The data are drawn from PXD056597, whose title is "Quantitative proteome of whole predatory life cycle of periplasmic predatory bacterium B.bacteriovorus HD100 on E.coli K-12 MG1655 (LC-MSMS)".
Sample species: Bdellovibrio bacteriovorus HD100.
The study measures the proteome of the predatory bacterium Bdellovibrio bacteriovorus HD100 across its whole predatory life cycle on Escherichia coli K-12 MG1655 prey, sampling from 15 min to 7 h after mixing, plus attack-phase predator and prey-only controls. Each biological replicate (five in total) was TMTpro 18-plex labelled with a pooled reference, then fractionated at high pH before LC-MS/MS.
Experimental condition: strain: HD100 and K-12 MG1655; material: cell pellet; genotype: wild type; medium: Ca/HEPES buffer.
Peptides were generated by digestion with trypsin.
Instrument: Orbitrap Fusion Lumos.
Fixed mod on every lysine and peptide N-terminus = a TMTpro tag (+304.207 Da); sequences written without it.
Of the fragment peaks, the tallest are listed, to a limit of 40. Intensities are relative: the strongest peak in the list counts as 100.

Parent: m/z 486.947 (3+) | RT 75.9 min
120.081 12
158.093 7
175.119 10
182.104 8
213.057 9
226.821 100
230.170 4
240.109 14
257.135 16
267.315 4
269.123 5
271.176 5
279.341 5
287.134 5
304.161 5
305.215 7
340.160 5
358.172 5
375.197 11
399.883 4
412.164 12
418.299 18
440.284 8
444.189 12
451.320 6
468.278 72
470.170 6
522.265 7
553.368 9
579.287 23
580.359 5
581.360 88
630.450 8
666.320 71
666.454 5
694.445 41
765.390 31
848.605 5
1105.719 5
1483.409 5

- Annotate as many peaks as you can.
  y1 175.119 | y2 304.161 | y3 375.197 | y4 522.265 | y5 579.287 | y6 666.320 | y7 765.390 | b1 468.278 | b2 581.360 | b3 694.445 | y1-NH3 158.093 | y2-NH3 287.134 | y3-NH3 358.172 | a1 440.284 | a2 553.368 | a3 666.454 | Imm-F 120.081 | cleaved tag 305.215

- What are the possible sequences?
    YIIVSGFAER, 0.99

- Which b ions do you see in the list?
  b1, b2 and b3.

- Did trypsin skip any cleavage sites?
  No missed cleavages.

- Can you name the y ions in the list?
  y1, y2, y3, y4, y5, y6 and y7.

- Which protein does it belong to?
  Outer membrane protein (Bd2767, Q6MJK8), residues 67 to 76.